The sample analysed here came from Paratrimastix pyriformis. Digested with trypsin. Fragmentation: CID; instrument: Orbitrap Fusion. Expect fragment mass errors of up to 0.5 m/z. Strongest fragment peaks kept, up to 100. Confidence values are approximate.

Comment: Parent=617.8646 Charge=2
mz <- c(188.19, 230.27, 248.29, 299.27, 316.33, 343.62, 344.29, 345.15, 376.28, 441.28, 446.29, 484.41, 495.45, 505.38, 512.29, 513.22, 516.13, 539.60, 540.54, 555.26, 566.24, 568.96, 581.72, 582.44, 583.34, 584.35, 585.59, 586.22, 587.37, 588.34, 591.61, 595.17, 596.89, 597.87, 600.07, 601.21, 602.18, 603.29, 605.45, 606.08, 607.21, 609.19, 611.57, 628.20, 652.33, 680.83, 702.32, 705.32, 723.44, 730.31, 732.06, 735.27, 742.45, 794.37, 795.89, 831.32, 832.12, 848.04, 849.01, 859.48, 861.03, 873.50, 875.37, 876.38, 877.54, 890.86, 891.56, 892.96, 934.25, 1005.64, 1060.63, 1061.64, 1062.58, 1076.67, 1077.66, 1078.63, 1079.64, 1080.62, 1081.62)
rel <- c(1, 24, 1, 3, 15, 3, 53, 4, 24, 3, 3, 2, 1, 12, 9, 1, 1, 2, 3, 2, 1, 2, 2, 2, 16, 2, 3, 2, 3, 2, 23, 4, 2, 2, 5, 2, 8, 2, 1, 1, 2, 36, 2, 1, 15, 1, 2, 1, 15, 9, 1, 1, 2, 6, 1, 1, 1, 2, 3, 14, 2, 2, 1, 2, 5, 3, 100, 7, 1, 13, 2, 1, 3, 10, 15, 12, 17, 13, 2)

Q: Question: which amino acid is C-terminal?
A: Lysine, symbol K.

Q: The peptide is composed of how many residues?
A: 7 residues long.

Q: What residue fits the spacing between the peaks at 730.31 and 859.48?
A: The step is 129.17; glutamate (E) has residue mass 129.04 and matches it.

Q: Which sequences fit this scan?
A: (tmt)-NPAAFEK(tmt), almost certain, 99%

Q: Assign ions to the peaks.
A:
ion	m/z
a1	316.33
b1	344.29
y1	376.28
b2	441.28
y6++	446.29
a3	484.41
y2	505.38
b3	512.29
b3 isotope	513.22
b4	583.34
b4 isotope	584.35
precursor-H2O++	609.19
y3	652.33
y4	723.44
b5	730.31
y5	794.37
b6	859.48
y6-H2O	873.50
y6	891.56

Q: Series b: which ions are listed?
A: b1, b2, b3, b4, b5 and b6.